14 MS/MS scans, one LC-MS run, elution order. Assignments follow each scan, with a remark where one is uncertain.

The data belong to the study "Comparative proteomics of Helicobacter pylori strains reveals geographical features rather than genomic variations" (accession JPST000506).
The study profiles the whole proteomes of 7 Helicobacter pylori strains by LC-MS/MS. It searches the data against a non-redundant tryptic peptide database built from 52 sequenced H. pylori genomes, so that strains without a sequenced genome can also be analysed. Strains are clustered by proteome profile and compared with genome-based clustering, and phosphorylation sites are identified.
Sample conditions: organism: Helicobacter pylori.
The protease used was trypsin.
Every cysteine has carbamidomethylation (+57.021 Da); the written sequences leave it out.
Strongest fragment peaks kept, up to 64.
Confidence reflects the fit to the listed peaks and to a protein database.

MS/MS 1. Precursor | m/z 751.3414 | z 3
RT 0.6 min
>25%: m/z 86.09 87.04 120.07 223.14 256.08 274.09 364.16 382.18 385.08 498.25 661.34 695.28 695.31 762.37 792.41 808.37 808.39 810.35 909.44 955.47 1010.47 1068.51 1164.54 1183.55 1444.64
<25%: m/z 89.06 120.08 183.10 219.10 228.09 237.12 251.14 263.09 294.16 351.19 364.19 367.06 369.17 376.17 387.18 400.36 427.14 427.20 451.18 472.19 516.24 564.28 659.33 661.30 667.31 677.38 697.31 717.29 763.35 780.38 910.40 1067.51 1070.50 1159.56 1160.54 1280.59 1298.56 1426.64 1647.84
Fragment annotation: {"y3": 351.19, "y5": 661.34, "y6": 762.37, "y7": 909.44, "y8": 1010.47, "y9": 1067.51, "y12": 1444.64, "b3": 382.18, "b6": 695.31, "b7": 808.39, "b8": 955.47, "b9": 1070.50, "y10-H2O": 1164.54, "y12-H2O": 1426.64, "L/I immonium": 86.09, "F immonium": 120.08}
Possible identities:
- HIMPSEIFDDGTFTYFGFK, 0.90

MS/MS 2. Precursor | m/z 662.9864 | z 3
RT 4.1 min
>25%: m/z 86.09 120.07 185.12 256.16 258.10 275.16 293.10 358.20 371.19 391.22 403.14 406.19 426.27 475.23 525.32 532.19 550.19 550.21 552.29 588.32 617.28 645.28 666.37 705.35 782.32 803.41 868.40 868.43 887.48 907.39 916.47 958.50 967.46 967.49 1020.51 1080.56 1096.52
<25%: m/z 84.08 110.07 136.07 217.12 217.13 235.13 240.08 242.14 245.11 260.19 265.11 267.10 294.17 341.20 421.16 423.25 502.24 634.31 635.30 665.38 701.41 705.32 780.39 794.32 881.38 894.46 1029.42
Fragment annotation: {"y5": 634.31, "y6": 705.35, "y7": 868.43, "y8": 967.49, "y9": 1080.56, "b3": 421.16, "b4": 550.21, "b8": 1020.51, "y5-NH3": 617.28, "y8-H2O(2+)": 475.23, "b5-H2O": 645.28}
Possible identities:
- EQYEIPFIVYANEPFK, 0.90

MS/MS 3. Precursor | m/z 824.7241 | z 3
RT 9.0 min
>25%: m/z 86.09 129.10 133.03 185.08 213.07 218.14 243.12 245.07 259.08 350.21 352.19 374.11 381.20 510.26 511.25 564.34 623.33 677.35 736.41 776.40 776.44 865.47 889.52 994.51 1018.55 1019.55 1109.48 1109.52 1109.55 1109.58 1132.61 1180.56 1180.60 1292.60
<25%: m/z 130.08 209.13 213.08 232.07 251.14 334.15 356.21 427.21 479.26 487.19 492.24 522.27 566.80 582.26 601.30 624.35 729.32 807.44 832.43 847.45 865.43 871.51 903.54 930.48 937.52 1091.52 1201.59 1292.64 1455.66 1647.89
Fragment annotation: {"y4": 510.26, "y5": 623.33, "y6": 736.41, "y7": 865.47, "y8": 994.51, "y9": 1109.55, "y10": 1180.56, "b2": 213.08, "b4": 427.21, "b6": 677.35, "b7": 776.44, "b8": 889.52, "b9": 1018.55, "b10": 1132.61, "b10(2+)": 566.80, "b11": 1292.64, "y4-H2O": 492.24, "y7-H2O": 847.45, "y9-H2O": 1091.52, "b8-H2O": 871.51, "L/I immonium": 86.09}
Possible identities:
- DPLTIHVLENCADEELLEYAK, 0.99

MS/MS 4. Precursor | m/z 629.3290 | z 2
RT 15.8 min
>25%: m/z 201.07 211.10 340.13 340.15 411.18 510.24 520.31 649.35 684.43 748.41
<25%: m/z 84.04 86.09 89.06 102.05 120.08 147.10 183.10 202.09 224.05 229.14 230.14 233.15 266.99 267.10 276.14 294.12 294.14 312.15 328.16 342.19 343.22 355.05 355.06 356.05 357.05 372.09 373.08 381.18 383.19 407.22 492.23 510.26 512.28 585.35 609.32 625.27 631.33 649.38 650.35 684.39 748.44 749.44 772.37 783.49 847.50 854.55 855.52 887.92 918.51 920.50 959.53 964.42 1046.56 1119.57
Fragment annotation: {"y3": 407.22, "y4": 520.31, "y5": 649.35, "y6": 748.44, "y7": 847.50, "y8": 918.51, "b3": 340.15, "b4": 411.18, "b5": 510.26, "b6": 609.32, "y2-H2O": 276.14, "y5-CH4SO": 585.35, "y5-H2O": 631.33, "y7-CH4SO": 783.49, "b5-H2O": 492.23, "a1": 84.04, "a3": 312.15, "a4": 383.19}
Possible identities:
- [Gln->pyro-Glu]-QVEAVVEILM[Oxidation]K, 0.99

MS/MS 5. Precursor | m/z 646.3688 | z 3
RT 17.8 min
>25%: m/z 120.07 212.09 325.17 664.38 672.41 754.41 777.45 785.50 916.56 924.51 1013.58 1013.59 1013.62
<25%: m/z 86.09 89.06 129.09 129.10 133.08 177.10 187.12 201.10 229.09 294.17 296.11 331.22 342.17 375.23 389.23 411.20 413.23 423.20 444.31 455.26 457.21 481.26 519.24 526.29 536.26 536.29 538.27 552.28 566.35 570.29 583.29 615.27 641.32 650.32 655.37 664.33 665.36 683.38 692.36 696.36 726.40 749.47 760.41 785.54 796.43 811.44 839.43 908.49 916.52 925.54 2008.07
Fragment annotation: {"y6": 672.41, "y7": 785.50, "y8": 916.56, "y9": 1013.62, "b6": 664.38, "b7": 777.45, "b7(2+)": 389.23, "b8": 924.51, "a7": 749.47}
Possible identities:
- IKPNPNIFPMLLDIAIK, 0.90

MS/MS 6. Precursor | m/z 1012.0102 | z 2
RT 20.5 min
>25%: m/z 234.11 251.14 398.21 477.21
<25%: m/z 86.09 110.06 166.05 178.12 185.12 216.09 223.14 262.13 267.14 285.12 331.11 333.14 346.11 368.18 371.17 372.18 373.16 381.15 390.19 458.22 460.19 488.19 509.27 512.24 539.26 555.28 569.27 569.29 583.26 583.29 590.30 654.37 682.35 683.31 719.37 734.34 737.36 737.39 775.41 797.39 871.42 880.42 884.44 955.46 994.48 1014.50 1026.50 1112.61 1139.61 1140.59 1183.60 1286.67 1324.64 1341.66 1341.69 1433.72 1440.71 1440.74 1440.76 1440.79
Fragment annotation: {"y6": 737.39, "y7": 884.44, "y11": 1341.66, "y12": 1440.74, "y16(2+)": 955.46, "b5": 583.29, "b6": 682.35, "b10": 1139.61, "b11": 1286.67, "b12": 1433.72, "y4-NH3": 460.19, "y6-H2O": 719.37, "y9-NH3(2+)": 555.28, "y11-NH3": 1324.64, "b8-NH3": 880.42, "a6": 654.37}
Possible identities:
- IHFNAVNTLEFFLSQDK, 0.90

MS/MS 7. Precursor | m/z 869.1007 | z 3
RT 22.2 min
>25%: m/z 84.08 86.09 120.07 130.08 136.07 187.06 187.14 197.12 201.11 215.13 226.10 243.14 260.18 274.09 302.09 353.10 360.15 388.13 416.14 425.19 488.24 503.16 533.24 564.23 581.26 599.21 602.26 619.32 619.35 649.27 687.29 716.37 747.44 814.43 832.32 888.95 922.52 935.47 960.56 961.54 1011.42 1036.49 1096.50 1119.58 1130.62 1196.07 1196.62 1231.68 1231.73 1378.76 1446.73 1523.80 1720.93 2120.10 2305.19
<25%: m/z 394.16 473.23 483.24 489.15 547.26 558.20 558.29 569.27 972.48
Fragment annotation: {"y5": 619.35, "y6": 747.44, "y8": 960.56, "y11": 1231.68, "y12": 1378.76, "y21(2+)": 1196.07, "y1-NH3": 130.08, "y13-H2O": 1523.80, "L/I immonium": 86.09}
Possible identities:
- ITSNADDIAYYFTGIVNKPFDIK, 0.90

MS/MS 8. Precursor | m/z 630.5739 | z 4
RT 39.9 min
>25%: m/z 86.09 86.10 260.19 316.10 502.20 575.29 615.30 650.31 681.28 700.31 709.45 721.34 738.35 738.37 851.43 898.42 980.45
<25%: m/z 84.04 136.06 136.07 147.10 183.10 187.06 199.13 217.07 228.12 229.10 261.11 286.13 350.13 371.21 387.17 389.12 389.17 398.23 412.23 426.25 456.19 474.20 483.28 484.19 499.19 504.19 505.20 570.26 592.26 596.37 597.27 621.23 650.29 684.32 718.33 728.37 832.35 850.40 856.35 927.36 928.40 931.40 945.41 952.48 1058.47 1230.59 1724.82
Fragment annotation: {"y5": 650.31, "y6": 721.34, "y8": 980.45, "b6": 596.37, "b7": 709.45, "L/I immonium": 86.10}
Possible identities:
- VVINVALPYQDLTIMQACLETK, 0.60
- anything else, 0.40
Likely co-fragmented peptide: LGDTDLIAEVEHDYTIYGEELK/4 at m/z 631.55, with b3 286.13, b5 502.20, b7 728.37, y7 851.43, y8 952.48

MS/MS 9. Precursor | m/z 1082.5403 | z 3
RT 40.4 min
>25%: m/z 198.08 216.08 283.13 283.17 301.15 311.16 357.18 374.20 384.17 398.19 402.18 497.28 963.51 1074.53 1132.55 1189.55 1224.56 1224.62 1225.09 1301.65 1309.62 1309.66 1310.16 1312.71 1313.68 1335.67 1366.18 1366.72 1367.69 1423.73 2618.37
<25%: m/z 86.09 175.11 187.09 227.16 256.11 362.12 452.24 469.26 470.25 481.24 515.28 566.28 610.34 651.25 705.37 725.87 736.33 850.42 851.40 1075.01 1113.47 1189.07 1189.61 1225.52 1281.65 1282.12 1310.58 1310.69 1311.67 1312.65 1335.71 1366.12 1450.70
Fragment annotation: {"y9": 963.51, "y12": 1335.71, "y13": 1450.70, "y13(2+)": 725.87, "y19(2+)": 1074.53, "y21(2+)": 1189.07, "y22(2+)": 1224.62, "y24(2+)": 1309.66, "y25(2+)": 1366.18, "b3": 301.15, "b5": 515.28, "b5-H2O": 497.28, "b22-H2O(2+)": 1189.61, "L/I immonium": 86.09}
Possible identities:
- SVNTLLGLANDINQNLDDRSEIYIAEAGAR, 0.45
- SVNTLLGIANDINQNLDDRSEIYIAEAGAR, 0.45
I/L variants: identical fragment masses.

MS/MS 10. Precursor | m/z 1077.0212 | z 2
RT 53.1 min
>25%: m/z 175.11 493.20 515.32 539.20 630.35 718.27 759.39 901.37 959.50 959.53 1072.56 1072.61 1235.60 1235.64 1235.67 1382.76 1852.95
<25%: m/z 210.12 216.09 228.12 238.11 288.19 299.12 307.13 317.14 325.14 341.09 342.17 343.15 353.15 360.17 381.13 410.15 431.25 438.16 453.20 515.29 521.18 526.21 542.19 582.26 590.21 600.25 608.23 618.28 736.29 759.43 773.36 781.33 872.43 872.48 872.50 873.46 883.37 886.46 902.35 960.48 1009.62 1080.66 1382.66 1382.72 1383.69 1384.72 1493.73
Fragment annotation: {"y4": 515.32, "y5": 630.35, "y6": 759.39, "y7": 872.48, "y8": 959.50, "y9": 1072.61, "y10": 1235.67, "y11": 1382.72, "y16": 1852.95, "y12-NH3": 1493.73, "b5-NH3": 438.16, "b6-NH3": 539.20, "b9-NH3": 901.37}
Possible identities:
- QGDPGTSQFYLSLEDNLLR, 0.99

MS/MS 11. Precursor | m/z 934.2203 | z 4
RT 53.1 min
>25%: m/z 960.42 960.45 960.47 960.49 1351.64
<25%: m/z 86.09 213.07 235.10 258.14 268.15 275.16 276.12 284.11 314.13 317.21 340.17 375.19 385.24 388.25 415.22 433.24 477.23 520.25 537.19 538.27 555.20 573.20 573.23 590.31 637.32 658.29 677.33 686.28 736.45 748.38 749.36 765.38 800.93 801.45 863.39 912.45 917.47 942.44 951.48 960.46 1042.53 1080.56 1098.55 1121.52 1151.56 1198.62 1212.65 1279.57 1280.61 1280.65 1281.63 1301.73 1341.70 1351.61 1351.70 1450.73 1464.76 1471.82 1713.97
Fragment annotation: {"y3": 388.25, "y5": 590.31, "y6": 677.33, "y7": 748.38, "y8": 863.39, "y9": 960.46, "b4": 385.24, "b9": 951.48, "b10": 1098.55, "y2-NH3": 258.14, "y9-H2O": 942.44, "b10-H2O": 1080.56, "L/I immonium": 86.09}
Possible identities:
- VSVVFQSFGFVPIETPHLEYAEALLPDASSDIQK, 0.60
- anything else, 0.40

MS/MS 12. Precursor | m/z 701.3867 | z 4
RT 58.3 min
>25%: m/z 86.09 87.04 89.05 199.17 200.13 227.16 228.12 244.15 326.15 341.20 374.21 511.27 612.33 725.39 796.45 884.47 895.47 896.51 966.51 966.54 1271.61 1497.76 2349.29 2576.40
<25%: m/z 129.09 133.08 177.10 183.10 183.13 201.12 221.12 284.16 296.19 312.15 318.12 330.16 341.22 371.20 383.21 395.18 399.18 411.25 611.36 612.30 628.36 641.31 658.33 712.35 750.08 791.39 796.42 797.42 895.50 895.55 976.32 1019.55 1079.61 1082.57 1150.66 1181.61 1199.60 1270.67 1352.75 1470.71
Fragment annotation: {"y3": 374.21, "y4": 511.27, "y5": 612.33, "y7": 796.45, "y8": 895.50, "y9": 966.54, "y10": 1079.61, "y11": 1150.66, "y13": 1352.75, "y21(3+)": 750.08, "y22": 2349.29, "y24": 2576.40, "b3": 341.22}
Possible identities:
- LLNITSEIKPLDISDAIAVAITHAQR, 0.99

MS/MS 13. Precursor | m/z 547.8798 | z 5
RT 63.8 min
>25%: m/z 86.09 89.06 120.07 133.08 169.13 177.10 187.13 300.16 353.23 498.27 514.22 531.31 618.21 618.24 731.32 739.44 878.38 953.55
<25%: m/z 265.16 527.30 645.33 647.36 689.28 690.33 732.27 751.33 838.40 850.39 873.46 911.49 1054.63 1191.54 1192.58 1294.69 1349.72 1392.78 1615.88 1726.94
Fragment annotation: {"y7": 739.44, "y10": 1054.63, "b6": 731.32, "b7": 878.38, "b10": 1191.54, "y16-H2O": 1726.94, "a7": 850.39}
Possible identities:
- REGCDLFIEAPVFFTTIALGHTIK, 0.60
- anything else, 0.40

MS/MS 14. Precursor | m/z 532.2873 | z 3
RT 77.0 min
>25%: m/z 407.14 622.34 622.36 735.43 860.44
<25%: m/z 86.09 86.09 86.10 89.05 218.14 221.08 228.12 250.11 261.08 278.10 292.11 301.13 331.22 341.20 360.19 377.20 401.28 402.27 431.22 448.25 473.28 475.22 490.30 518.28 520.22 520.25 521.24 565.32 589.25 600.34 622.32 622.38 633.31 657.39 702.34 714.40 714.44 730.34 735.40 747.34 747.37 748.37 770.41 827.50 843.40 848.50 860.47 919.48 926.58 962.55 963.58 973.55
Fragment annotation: {"y4": 402.27, "y5": 565.32, "y6": 622.36, "y7": 735.43, "y9": 962.55, "b4": 520.25, "b5": 633.31, "b6": 747.37, "b7": 860.44, "b8": 973.55, "y9-NH3(2+)": 473.28, "b2-NH3": 261.08, "b6-NH3": 730.34, "b7-NH3": 843.40, "L/I immonium": 86.09}
Possible identities:
- NYEILNLIGYALAK, 0.90